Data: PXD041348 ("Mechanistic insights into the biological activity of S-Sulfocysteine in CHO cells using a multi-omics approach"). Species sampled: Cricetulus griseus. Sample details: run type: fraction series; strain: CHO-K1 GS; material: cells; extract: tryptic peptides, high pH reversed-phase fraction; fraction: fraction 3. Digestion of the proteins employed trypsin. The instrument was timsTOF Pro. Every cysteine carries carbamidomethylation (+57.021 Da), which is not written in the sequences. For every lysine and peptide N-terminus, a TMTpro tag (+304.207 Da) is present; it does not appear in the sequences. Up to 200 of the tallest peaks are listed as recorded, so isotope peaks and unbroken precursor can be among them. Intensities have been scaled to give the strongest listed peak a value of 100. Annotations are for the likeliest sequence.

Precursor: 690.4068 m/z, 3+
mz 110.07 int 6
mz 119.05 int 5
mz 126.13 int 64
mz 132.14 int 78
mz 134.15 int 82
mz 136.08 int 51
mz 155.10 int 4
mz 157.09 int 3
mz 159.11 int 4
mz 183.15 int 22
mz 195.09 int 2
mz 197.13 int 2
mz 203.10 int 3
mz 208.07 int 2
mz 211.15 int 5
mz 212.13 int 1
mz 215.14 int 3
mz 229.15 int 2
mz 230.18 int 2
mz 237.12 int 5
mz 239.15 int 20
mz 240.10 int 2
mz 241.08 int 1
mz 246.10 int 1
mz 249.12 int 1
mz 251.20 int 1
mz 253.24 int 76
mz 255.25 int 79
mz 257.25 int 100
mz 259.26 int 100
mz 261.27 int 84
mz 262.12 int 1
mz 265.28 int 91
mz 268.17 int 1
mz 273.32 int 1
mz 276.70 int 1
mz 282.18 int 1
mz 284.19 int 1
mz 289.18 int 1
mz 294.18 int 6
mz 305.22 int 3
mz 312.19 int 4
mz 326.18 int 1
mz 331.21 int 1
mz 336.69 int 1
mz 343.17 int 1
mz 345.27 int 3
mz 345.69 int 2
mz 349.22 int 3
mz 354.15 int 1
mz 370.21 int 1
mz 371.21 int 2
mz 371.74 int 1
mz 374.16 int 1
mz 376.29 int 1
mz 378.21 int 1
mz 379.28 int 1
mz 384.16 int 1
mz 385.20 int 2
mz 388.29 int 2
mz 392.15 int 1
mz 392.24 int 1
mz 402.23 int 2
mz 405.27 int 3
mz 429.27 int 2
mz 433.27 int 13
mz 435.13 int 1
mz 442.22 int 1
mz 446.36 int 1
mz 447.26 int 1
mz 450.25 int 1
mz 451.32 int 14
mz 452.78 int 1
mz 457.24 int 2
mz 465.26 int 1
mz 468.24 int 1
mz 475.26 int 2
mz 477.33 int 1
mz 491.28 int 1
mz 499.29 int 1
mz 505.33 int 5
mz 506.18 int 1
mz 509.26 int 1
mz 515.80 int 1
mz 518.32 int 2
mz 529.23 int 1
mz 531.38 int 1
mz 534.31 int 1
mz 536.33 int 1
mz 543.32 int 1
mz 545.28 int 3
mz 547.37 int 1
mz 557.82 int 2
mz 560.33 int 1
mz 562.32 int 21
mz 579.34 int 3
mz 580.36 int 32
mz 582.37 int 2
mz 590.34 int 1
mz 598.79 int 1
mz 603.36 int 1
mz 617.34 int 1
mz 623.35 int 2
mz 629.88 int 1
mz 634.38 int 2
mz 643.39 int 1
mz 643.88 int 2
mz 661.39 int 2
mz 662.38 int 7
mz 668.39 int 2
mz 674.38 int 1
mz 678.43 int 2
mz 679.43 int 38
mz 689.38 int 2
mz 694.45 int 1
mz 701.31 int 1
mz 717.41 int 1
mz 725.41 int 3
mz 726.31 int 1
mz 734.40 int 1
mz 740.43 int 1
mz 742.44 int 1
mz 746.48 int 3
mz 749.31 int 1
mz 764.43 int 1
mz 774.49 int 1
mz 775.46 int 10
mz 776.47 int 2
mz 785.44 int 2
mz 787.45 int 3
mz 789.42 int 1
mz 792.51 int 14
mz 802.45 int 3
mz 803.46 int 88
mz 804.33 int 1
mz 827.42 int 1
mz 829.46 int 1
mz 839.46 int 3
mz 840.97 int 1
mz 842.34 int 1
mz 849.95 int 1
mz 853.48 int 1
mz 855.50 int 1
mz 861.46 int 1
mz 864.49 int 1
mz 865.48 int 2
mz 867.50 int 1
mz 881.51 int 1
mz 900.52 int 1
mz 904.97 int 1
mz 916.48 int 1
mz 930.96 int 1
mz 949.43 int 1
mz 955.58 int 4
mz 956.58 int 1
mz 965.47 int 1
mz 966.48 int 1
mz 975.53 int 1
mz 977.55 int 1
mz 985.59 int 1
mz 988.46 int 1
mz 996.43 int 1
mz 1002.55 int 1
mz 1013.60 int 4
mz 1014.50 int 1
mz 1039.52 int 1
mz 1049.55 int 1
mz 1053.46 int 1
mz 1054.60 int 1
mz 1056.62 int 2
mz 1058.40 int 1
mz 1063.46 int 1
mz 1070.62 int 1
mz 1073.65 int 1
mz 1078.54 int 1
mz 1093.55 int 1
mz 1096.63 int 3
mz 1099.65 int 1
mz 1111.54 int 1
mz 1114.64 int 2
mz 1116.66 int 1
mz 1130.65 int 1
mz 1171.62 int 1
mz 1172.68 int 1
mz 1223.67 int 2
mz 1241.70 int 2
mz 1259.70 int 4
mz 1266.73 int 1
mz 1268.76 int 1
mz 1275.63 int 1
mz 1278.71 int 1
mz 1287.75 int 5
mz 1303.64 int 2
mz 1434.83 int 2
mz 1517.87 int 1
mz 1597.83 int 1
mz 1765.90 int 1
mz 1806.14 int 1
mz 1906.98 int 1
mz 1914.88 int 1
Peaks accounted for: y1 451.32, y2 580.36, y3 679.43, y4 792.51, y5 955.58, y6 1056.62, b1 433.27, b4 803.46, b7 1114.64, y3-H2O++ 331.21, b4-H2O 785.44, b7-H2O 1096.63, a2 534.31, a3 662.38, a4 775.46, int(PLT-H2O) 294.18, int(PLT) 312.19, int(EQIP) 468.24, int(PLTY) 475.26, immonium Y 136.08, intact tag 305.22, reporter ion 126.13, reporter ion 132.14, reporter ion 134.15, a4 isotope 776.47, y5 isotope 956.58
Candidate peptides:
1. QEQIPLTYIVEK (99%)
Formula: C83[13C]14H159N17[15N]4O27; Mass error: -3.8 ppm; Matched intensity: 39%; Bond coverage: 8 of 11; Order not shown by the fragments: E2-I4, P5-L6